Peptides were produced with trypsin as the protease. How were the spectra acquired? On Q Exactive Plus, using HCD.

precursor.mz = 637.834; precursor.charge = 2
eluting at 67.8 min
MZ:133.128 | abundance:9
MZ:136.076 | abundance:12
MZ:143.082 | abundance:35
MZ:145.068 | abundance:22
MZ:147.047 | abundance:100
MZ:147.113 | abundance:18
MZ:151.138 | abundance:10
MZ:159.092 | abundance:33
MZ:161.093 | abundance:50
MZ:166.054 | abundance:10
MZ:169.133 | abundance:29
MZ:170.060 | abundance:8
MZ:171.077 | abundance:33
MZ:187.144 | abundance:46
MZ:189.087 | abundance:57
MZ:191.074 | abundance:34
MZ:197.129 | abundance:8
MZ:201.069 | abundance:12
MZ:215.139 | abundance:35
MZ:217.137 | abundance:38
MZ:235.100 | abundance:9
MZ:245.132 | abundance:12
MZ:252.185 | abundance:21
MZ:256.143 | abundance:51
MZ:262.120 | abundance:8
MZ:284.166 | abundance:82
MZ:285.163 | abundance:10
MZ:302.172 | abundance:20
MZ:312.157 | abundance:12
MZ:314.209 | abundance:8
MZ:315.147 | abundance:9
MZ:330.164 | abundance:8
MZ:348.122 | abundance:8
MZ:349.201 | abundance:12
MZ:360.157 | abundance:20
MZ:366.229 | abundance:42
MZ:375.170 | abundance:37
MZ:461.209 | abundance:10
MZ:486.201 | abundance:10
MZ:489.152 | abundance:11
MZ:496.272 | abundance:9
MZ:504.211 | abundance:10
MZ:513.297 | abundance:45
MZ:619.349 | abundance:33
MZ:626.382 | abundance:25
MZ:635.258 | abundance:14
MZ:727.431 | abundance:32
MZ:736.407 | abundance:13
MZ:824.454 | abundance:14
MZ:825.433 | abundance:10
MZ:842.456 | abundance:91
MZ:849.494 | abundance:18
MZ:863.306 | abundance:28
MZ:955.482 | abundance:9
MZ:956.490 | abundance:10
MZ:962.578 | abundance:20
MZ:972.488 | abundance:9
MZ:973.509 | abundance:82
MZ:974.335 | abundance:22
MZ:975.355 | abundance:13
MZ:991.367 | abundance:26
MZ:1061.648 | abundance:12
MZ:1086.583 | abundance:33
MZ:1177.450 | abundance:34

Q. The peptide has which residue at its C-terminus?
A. Lysine, K.

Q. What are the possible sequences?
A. {"STLMDTLFNTK(+4)": 0.99}

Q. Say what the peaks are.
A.
133.128: y1-H2O
151.138: y1
161.093: a2
171.077: b2-H2O
187.144: internal TL-CO
189.087: b2
197.129: internal TL-H2O
215.139: internal TL
217.137: internal LM-CO
245.132: internal LM
252.185: y2
262.120: internal FN
302.172: b3
312.157: internal DTL-H2O
330.164: internal DTL
348.122: internal MDT
349.201: y3-NH3
360.157: internal LMD
366.229: y3
461.209: internal TLMD
496.272: y4-NH3
513.297: y4
626.382: y5
727.431: y6
824.454: y7-H2O
825.433: y7-NH3
842.456: y7
955.482: y8-H2O
956.490: y8-H2O iso1
1086.583: y9

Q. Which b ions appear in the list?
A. b2 and b3.